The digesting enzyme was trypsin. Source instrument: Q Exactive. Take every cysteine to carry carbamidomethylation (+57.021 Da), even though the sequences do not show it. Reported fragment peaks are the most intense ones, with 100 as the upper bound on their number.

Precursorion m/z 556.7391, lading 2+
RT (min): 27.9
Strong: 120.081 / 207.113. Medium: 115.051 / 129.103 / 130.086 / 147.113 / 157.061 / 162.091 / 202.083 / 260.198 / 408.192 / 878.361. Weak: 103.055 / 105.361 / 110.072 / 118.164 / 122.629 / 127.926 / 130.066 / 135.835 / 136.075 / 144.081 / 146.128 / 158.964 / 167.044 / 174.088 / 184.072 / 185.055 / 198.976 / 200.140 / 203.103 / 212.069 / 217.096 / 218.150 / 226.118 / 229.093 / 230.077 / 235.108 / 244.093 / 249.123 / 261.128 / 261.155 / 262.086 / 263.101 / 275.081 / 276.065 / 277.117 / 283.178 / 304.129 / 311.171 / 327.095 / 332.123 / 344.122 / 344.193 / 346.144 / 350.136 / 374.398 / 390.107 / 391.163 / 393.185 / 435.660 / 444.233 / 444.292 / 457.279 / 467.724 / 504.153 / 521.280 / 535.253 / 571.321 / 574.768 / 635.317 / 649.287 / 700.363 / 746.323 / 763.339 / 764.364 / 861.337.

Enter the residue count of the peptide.
The peptide has 9 residues.

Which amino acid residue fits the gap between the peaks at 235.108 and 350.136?
The difference is 115.028, which corresponds to aspartate (D), residue mass 115.027.

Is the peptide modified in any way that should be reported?
No, none.

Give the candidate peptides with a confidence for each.
SFDNNCDLK, firm, 99%

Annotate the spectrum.
120.081 [F immonium]; 129.103 [y1-18]; 130.086 [y1-17]; 147.113 [y1]; 202.083 [int DN-28]; 207.113 [a2]; 217.096 [b2-18]; 229.093 [int NN]; 230.077 [int DN]; 235.108 [b2]; 260.198 [y2]; 263.101 [int FD]; 275.081 [int NC]; 276.065 [int CD]; 332.123 [b3-18]; 344.122 [int DNN]; 350.136 [b3]; 390.107 [int NCD]; 504.153 [int DNNC]; 535.253 [y4]; 649.287 [y5]; 746.323 [y6-17]; 763.339 [y6]; 861.337 [y7-17]; 878.361 [y7]

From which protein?
Transcription elongation factor GreA (greA, A0A0B7GV08, Treponema phagedenis), residues 389 to 397.